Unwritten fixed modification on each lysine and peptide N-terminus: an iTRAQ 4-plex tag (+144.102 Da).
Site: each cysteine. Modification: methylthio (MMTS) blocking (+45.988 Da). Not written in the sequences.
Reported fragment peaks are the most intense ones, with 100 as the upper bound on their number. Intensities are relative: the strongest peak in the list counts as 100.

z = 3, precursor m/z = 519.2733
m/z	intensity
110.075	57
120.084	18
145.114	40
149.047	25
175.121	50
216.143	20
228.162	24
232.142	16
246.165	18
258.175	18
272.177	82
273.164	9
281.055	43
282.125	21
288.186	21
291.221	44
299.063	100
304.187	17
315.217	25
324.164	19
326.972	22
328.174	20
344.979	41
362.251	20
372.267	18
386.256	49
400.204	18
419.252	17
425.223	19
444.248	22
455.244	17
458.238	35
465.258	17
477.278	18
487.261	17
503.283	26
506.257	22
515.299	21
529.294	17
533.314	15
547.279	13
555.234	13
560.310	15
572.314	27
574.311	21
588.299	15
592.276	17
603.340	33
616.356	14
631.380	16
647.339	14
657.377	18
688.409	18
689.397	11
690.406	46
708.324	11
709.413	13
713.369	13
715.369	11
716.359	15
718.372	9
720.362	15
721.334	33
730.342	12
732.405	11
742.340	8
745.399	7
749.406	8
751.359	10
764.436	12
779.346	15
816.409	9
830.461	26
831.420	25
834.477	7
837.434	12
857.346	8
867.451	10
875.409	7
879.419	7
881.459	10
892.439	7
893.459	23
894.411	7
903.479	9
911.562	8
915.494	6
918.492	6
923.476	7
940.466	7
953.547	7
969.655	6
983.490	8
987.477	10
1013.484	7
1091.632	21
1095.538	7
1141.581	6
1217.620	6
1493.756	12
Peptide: AVALAENGLDPEGR
Posterior probability: 0.90
Could also be: none found
PTMs: only the fixed ones
Chemical formula: C63[13C]3H110N19[15N]O23
Error: -9.2 ppm
Explained intensity: 10%
Cleavages seen: 6 of 13
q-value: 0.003
Source protein: Anthranilate synthase component 1 (trpE, A0A2W1KCS2)
Organism: Acidithiobacillus ferrooxidans
Observed mass: 1554.798 Da
Order not fixed by the main ion series: L4-D10, P11-E12
What each peak is: y(1) at 175.121, y(2) at 232.142, y(4) at 458.238, b(1) at 216.143, b(2) at 315.217, b(3) at 386.256

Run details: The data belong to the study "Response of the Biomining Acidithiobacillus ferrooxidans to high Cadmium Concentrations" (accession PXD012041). Taxon: Acidithiobacillus ferrooxidans ATCC 53993. Experimental condition: strain: ATCC 53993; material: cells; itraq mix: control (114), adapted to 100 mM CdSO4 (115), 60 min shock in 75 mM CdSO4 (116). The protease here was trypsin. The data come from TripleTOF 5600.